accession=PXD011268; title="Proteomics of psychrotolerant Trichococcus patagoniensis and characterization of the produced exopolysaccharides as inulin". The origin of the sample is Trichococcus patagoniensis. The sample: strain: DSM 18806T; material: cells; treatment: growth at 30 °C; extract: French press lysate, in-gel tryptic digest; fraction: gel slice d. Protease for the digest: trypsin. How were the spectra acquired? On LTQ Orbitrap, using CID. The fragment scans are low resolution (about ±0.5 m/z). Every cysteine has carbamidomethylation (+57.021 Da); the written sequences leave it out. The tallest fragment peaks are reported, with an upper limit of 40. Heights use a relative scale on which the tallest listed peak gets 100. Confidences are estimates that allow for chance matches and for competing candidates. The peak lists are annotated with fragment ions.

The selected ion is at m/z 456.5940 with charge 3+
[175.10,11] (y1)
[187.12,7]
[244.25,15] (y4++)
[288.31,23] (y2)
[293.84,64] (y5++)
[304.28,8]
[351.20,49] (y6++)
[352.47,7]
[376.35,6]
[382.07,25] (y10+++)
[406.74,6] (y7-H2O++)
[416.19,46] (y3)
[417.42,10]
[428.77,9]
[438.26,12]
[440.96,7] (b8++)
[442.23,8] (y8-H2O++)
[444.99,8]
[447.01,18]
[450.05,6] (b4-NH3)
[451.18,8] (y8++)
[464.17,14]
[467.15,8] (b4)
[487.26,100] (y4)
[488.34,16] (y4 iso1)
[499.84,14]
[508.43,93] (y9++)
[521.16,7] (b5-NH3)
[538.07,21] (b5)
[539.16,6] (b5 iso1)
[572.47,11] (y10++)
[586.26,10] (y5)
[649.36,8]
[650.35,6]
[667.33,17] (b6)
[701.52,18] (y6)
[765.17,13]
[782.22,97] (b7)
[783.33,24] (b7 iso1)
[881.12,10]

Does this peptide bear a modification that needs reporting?
Yes, specifically cyclisation to pyroglutamate on the N-terminus.

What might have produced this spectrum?
[Gln->pyro-Glu]-QLKNAEDVAKLR [99%]

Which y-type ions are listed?
y1, y2, y3, y4, y5, y6, y8, y9 and y10.

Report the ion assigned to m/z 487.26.
The ion y4 gives the peak at m/z 487.26; it corresponds to the last 4 residues (AKLR), charge 1+.

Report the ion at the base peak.
Peak at m/z 487.26, assigned y4: the last 4 residues (AKLR), charge 1+.

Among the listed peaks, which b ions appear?
b4, b5, b6, b7 and b8.